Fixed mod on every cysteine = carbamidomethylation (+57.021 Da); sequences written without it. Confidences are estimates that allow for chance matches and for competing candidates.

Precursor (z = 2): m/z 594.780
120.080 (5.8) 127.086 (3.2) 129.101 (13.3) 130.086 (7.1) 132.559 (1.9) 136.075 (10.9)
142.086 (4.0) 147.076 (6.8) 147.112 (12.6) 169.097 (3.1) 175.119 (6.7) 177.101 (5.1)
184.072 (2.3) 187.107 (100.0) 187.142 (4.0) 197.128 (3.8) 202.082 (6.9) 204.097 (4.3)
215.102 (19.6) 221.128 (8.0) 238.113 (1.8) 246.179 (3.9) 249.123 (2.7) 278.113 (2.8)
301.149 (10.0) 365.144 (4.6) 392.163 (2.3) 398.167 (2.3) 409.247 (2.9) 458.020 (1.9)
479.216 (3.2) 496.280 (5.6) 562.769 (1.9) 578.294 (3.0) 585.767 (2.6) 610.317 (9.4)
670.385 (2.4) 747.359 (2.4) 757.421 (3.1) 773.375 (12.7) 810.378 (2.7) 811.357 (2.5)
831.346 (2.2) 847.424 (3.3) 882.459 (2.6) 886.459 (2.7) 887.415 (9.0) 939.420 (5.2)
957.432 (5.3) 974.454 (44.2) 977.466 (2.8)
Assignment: DVSNYNSYVK
ID confidence: almost certain, 99%
Other possibilities: none
Mods: none | Matched intensity: 74% | Backbone bonds with an ion: 8 of 9 | Protein's organism: Caenorhabditis elegans | Neutral mass: 1187.545 Da | Residues whose order the peaks leave open: D1-V2
Peak annotations: y1+ +K 147.112, y2+ +V 246.179, y3+ +Y 409.247, y4+ +S 496.280, y5+ +N 610.317, y6+ +Y 773.375, y7+ +N 887.415, y8+ +S 974.454, b2+ +DV 215.102, y1-H2O+ 129.101, y1-NH3+ 130.086, y8-NH3+ 957.432, y8-NH3++ 479.216, b4-H2O+ 398.167, a2+ 187.107, precursor-H2O++ 585.767, int. SN-H2O 184.072, int. SN 202.082, int. NY 278.113, int. VSN 301.149, int. SNY 365.144, imm(Y) 136.075

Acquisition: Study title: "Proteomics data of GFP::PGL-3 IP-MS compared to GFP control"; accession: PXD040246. The sample analysed here came from Caenorhabditis elegans. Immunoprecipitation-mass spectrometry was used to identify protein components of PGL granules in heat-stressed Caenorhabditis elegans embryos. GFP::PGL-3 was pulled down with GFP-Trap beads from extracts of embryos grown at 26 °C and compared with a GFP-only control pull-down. Sample details: material: embryos; treatment: heat stress (26 °C); extract: GFP-Trap immunoprecipitation. Protein cleavage by trypsin. Mass spectrometer Orbitrap Exploris 480, fragmentation HCD.